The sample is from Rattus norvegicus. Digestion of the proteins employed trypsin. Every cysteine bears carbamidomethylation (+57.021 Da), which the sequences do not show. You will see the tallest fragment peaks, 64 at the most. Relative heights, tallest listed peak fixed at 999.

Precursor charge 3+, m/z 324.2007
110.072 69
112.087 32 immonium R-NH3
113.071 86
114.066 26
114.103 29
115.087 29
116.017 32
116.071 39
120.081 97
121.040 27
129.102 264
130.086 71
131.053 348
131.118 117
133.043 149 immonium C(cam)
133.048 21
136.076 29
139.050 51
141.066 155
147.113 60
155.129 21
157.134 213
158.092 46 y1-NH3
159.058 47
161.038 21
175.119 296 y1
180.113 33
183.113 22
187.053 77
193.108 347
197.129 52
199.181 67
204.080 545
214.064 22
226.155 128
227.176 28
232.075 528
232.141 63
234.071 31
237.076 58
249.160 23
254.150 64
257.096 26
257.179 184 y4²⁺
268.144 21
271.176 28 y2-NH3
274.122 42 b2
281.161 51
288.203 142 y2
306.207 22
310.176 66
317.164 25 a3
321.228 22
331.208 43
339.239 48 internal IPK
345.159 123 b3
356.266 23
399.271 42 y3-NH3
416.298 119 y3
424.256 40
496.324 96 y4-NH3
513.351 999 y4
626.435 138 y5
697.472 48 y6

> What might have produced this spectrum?
LCAIPKLR
Assignment confidence: 99%

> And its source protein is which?
Albumin (Alb, P02770), residues 98 to 105.